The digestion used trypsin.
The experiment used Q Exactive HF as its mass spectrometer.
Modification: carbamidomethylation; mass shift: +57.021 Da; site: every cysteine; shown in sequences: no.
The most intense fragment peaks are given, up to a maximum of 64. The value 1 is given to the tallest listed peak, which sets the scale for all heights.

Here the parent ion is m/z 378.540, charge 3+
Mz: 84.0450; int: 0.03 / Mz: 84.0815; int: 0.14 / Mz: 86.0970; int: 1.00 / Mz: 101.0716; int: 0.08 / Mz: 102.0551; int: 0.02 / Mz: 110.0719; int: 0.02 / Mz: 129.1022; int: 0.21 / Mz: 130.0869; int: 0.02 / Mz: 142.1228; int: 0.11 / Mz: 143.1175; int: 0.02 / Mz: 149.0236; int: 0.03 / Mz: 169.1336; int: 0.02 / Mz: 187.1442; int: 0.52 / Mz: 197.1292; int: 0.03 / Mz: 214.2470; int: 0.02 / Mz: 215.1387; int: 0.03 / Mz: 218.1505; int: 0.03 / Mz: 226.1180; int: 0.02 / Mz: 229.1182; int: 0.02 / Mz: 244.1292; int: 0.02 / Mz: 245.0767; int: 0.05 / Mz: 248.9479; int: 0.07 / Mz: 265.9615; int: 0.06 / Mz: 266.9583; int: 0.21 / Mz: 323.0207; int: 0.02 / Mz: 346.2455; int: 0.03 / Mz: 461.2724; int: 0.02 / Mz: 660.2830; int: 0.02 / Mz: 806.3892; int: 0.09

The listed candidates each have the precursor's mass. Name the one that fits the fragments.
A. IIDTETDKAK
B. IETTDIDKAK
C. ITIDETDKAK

Best fit: C
Totals of matched b and y ions: 3 for A, 3 for B and 5 for C.

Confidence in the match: 99%
Marked peaks:
- 84.0450: Imm-E-H2O
- 84.0815: Imm-K-NH3
- 86.0970: Imm-L/I
- 102.0551: Imm-E
- 129.1022: y1-H2O
- 130.0869: y1-NH3
- 187.1442: a2
- 197.1292: b2-H2O
- 215.1387: b2
- 218.1505: y2
- 229.1182: internal ID
- 244.1292: internal DK
- 245.0767: internal DE
- 346.2455: y3
- 461.2724: y4
- 806.3892: y7